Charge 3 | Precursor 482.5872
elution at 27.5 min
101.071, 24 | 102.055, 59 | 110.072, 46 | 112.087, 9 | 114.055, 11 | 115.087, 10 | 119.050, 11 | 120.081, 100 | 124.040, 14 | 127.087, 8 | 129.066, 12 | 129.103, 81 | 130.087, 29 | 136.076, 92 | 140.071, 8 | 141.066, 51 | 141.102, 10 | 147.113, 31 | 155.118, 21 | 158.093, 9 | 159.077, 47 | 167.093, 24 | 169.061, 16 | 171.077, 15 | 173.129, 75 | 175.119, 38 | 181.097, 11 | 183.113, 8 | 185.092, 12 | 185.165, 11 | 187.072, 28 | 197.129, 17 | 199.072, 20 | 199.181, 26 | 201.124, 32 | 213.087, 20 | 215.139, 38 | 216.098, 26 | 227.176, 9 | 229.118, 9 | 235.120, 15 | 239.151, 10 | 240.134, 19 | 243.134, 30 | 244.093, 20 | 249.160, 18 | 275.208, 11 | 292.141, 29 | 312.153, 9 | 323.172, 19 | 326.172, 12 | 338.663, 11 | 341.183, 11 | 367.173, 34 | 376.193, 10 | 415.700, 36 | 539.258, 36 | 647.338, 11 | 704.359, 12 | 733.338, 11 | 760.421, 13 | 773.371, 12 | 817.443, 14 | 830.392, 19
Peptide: GELETVLDE(+57.02)QKK (10%) / GELETVLD(+57.02)EQKK (10%) / (+57.02)-GELETVLDEQKK (5%)
What each peak is, assuming the first:
| m/z | ion |
|---|---|
| 147.113 | y1 +K |
| 275.208 | y2 +K |
| 704.359 | y5 +DE(+57.02)Q |
| 817.443 | y6 +L |
| 187.072 | b2 +GE |
| 129.103 | y1-H2O |
| 130.087 | y1-NH3 |
| 169.061 | b2-H2O |
| 159.077 | a2 |
| 101.071 | imm(Q) |
| 102.055 | imm(E) |

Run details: The protease used was trypsin. The experiment used HCD for fragmentation.